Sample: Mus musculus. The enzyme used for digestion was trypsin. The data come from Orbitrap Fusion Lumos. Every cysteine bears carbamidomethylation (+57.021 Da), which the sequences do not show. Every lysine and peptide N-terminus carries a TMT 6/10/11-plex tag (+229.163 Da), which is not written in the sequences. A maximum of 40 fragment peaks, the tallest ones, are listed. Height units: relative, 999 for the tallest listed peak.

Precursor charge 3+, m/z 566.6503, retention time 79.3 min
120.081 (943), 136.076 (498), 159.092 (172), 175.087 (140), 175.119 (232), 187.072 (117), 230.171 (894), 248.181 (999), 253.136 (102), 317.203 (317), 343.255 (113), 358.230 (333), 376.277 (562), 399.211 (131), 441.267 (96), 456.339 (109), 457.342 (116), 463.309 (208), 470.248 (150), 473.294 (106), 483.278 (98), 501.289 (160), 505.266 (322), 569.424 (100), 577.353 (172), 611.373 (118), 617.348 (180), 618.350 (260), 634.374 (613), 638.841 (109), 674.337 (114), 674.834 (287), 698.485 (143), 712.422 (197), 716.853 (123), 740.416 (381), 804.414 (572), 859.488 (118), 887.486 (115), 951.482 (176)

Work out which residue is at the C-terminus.
Residue: lysine (K).

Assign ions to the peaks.
376.28: y1+ +K, 463.31: y2+ +S, 577.35: y3+ +N, 634.37: y4+ +G, 358.23: b1+ +Q, 505.27: b2+ +M(ox), 618.35: b3+ +I, 804.41: b5+ +GE, 951.48: b6+ +F, 617.35: y4-NH3+, 441.27: b2-CH4SO+, 611.37: b4-CH4SO+, 740.42: b5-CH4SO+, 887.49: b6-CH4SO+, 187.07: int. GE, 120.08: immonium F, 230.17: cleaved tag

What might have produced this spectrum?
QM(ox)IGEFLGNSK
Confidence: 99%

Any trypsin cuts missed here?
None were missed.

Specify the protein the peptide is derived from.
IQ motif and SEC7 domain-containing protein 3 (Iqsec3, Q3TES0), residues 703 to 713.